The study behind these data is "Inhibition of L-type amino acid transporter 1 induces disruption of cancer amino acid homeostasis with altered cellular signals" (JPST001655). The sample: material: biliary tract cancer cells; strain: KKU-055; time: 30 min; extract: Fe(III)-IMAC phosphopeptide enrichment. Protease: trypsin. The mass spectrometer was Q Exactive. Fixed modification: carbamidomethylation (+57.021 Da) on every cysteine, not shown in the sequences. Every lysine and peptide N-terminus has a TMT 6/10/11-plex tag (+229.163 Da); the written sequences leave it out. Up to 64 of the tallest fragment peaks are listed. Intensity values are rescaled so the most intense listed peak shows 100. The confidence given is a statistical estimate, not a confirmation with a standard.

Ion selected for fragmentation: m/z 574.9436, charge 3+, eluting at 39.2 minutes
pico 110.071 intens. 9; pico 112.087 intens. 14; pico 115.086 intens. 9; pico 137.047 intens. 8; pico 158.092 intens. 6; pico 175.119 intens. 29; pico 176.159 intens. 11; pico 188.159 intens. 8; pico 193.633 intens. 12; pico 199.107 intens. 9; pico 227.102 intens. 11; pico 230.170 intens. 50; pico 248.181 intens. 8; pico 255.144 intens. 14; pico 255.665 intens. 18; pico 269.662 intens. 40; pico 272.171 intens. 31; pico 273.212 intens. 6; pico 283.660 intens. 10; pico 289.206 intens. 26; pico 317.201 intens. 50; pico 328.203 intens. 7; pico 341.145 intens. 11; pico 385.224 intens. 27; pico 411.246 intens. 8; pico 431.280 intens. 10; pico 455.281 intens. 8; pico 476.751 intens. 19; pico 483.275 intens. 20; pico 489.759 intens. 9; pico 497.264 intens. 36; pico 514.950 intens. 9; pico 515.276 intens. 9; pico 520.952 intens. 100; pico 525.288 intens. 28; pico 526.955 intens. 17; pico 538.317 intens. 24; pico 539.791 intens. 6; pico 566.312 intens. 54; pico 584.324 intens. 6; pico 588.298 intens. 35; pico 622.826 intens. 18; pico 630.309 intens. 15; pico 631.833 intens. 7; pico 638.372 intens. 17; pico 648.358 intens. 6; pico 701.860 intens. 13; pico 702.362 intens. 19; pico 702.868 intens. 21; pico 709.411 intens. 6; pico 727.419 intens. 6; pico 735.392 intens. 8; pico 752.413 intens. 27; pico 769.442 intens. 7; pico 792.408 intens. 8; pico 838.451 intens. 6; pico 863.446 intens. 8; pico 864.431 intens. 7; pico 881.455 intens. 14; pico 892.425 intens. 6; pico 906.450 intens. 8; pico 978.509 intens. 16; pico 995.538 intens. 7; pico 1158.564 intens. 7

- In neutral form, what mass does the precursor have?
  (m/z − 1.00728) × 3 = 1721.809 Da.

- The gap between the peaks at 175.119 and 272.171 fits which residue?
  Observed 97.052, residue mass 97.053, matched to proline (P).

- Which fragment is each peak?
  y1: 175.119
y2: 272.171
y5^2: 328.203
y6: 769.442
y6^2: 385.224
y8: 995.538
b1: 317.201
y1-NH3: 158.092
y2-NH3: 255.144
y3-NH3: 411.246
y4-NH3: 525.288
y5-NH3: 638.372
y6-NH3: 752.413
y7-NH3: 881.455
y8-NH3: 978.509
y8-NH3^2: 489.759
b3-H3PO4: 483.275
b4-H3PO4: 630.309
a1: 289.206
int(PEN): 341.145
imm. R-NH3: 112.087
tag ion: 230.170

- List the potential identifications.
  SPS[+79.9663]M[+15.9949]PENLNRPR, 95% or S[+79.9663]PSM[+15.9949]PENLNRPR, 5%

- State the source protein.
  M-phase inducer phosphatase 3 (CDC25C, P30307), residues 214 to 225.

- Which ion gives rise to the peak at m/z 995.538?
  m/z 995.538 corresponds to y8, i.e. the last 8 residues (PENLNRPR), charge 1+.

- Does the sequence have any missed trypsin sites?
  There are none.